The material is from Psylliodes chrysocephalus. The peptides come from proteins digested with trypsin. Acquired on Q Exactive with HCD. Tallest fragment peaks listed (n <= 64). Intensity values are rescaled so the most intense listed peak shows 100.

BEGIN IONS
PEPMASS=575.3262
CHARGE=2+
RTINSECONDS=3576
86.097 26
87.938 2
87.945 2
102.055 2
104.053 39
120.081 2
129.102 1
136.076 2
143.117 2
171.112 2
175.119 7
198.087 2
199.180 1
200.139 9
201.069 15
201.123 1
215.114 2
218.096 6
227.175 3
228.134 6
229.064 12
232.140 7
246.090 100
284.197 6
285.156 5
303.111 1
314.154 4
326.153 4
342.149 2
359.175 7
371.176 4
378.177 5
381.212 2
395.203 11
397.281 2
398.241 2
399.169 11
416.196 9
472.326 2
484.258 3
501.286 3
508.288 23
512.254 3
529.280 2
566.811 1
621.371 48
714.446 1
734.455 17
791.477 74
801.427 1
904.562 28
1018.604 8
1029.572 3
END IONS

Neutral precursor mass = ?
The m/z less the proton mass (1.00728), all multiplied by 2, is 1148.638 Da.

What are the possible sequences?
MNIGIILYGR, 0.99

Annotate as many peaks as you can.
y1+ 175.119, y2+ 232.140, y3+ 395.203, y4+ 508.288, y5+ 621.371, y6+ 734.455, y7+ 791.477, y8+ 904.562, y9+ 1018.604, b2+ 246.090, b3+ 359.175, b4+ 416.196, b5+ 529.280, y2-NH3+ 215.114, y3-NH3+ 378.177, b2-NH3+ 229.064, b3-NH3+ 342.149, b4-NH3+ 399.169, b5-NH3+ 512.254, a2+ 218.096, a5+ 501.286, precursor-NH3++ 566.811, internal IG-CO 143.117, internal IG 171.112, internal II-CO 199.180, internal NI-CO 200.139, internal II 227.175, internal NI 228.134, internal IGI 284.197, internal NIG 285.156, internal IGII 397.281, internal NIGI 398.241, imm. L/I 86.097, imm. M 104.053, imm. Y 136.076